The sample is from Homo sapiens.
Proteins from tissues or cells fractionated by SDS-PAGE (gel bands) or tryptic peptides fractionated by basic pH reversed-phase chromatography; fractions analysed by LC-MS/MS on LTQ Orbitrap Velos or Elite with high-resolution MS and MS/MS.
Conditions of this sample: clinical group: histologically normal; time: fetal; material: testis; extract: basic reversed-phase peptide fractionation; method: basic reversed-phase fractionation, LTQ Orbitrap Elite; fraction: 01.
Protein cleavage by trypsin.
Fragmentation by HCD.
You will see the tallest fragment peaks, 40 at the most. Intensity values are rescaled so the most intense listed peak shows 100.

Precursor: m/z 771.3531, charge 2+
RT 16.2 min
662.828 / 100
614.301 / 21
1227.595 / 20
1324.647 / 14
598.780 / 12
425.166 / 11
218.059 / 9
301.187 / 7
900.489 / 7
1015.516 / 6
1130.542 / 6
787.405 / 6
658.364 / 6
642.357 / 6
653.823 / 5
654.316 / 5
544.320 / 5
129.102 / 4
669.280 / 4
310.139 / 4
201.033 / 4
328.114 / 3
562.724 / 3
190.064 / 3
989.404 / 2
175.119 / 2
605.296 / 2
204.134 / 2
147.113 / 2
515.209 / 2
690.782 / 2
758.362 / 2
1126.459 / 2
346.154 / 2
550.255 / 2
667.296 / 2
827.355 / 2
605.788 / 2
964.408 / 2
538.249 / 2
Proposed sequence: GC(cam)PPDDIENPRGSK (0.99)
Molecular formula: C62H100N20O24S; Bonds covered: 9 of 13; Protein's organism: Homo sapiens; Residues the ladder does not order: G1-C2, P10-S13
Peaks accounted for:
662.828	y12^2
614.301	y11^2
1227.595	y11
1324.647	y12
425.166	internal-PPDD
218.059	b2
900.489	y8
1015.516	y9
1130.542	y10
787.405	y7
658.364	y6
653.823	y12-H2O^2
654.316	y12-NH3^2
544.320	y5
129.102	y1-H2O
310.139	internal-PPD
328.114	internal-PDD
190.064	a2
605.296	y11-H2O^2
147.113	y1
667.296	internal-PPDDIE
605.788	y11-NH3^2
538.249	internal-PPDDI